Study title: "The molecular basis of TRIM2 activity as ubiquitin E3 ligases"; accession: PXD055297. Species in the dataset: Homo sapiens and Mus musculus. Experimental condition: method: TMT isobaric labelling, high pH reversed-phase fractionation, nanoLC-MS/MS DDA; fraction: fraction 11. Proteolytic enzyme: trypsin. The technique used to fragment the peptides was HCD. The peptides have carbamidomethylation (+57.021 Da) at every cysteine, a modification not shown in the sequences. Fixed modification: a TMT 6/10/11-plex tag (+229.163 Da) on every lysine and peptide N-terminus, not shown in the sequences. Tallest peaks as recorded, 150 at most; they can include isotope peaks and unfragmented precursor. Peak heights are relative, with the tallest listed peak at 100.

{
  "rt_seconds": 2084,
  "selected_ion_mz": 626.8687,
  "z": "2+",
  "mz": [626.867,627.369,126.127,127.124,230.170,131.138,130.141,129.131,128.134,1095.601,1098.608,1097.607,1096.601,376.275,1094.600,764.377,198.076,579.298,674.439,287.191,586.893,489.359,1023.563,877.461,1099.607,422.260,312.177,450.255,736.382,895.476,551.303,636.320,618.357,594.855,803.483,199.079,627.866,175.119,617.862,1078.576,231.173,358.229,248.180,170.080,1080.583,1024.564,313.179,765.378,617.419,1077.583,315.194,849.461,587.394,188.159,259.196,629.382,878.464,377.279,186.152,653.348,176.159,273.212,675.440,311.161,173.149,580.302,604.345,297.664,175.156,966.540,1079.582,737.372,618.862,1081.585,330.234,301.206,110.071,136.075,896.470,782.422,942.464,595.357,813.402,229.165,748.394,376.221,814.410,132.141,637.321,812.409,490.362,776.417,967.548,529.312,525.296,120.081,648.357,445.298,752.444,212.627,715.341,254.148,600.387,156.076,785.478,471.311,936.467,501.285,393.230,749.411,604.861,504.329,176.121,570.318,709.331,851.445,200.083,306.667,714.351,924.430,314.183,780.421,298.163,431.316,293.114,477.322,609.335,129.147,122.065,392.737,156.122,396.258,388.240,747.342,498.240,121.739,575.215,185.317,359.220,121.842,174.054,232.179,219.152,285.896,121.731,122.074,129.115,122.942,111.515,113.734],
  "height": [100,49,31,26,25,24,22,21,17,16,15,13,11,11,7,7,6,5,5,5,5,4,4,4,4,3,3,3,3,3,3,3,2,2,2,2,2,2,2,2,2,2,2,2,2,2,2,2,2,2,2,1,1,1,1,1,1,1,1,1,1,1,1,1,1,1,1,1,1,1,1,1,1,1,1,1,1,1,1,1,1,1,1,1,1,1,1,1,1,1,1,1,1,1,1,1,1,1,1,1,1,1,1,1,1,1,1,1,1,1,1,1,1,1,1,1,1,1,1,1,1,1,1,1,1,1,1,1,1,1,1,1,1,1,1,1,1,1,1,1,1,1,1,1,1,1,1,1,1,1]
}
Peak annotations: 376.275 y1, 489.359 y2, 617.419 y3, 674.439 y4, 803.483 y5, 966.540 y6, 287.191 b1, 450.255 b2, 579.298 b3, 636.320 b4, 764.377 b5, 877.461 b6, 600.387 y3-NH3, 785.478 y5-H2O, 259.196 a1, 422.260 a2, 551.303 a3, 736.382 a5, 849.461 a6, 617.862 precursor-H2O^2, 618.357 precursor-NH3^2, 626.867 precursor^2, 136.075 Y immonium, 230.170 intact tag, 126.127 reporter, 127.124 reporter, 128.134 reporter, 129.131 reporter, 130.141 reporter, 131.138 reporter, 132.141 reporter 13C, 231.173 intact tag 13C, 232.179 intact tag 13C2, 377.279 y1 13C, 490.362 y2 13C, 580.302 b3 13C, 618.862 precursor-NH3^2 13C, 627.369 precursor^2 13C, 627.866 precursor^2 13C2, 637.321 b4 13C, 675.440 y4 13C, 765.378 b5 13C, 878.464 b6 13C, 967.548 y6 13C
Proposed sequence: GYEGQLK
Conf.: secure, 99%
Elemental formula: C51[13C]8H95N11[15N]2O16; Matched intensity: 71%; Source protein: EMILIN-2 (Emilin2, Q8K482); Location: 294-300; Observed mass: 1251.723 Da